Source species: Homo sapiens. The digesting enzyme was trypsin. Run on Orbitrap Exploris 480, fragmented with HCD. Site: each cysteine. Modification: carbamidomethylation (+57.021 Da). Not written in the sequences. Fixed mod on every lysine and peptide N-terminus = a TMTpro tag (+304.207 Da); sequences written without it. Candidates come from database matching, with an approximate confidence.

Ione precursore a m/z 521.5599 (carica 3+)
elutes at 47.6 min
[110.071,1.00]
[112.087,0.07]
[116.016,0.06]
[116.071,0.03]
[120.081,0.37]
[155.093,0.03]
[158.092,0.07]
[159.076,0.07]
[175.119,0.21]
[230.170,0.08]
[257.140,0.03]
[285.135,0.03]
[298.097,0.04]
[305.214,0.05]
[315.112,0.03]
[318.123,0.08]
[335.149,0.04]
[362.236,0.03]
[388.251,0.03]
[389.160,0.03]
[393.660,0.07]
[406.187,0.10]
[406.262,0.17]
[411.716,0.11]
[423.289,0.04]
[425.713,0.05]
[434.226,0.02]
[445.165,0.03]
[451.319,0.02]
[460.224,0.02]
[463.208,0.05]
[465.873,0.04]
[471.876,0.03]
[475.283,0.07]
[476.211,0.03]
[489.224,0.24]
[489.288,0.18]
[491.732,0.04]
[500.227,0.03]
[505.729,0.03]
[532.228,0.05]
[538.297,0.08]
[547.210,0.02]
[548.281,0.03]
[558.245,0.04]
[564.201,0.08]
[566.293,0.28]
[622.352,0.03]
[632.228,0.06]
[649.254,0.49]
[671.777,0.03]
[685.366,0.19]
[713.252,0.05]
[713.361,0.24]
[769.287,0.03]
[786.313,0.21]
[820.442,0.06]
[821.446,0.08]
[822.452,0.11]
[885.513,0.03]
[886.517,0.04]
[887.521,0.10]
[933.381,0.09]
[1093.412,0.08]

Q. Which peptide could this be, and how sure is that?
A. TCFHCM[Oxidation]ACR (0.99)

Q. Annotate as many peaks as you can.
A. 175.119: y1, 335.149: y2, 406.187: y3, 713.252: y5, 406.262: b1, 566.293: b2, 713.361: b3, 425.713: b4++, 505.729: b5++, 158.092: y1-NH3, 318.123: y2-NH3, 389.160: y3-NH3, 489.224: y4-CH4SO, 649.254: y5-CH4SO, 786.313: y6-CH4SO, 933.381: y7-CH4SO, 1093.412: y8-CH4SO, 548.281: b2-H2O, 538.297: a2, 685.366: a3, 500.227: prec-CH4SO+++, 257.140: internal FH-CO, 285.135: internal FH, 298.097: internal HC, 445.165: internal CFH, 110.071: Imm-H, 112.087: Imm-R-NH3, 120.081: Imm-F, 305.214: whole tag

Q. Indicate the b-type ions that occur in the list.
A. b1, b2, b3, b4 and b5.

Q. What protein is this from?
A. Cysteine and glycine-rich protein 3 (CSRP3, P50461), residues 33 to 41.

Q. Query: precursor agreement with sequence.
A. Error in ppm: -0.3 (calculated m/z 521.5600).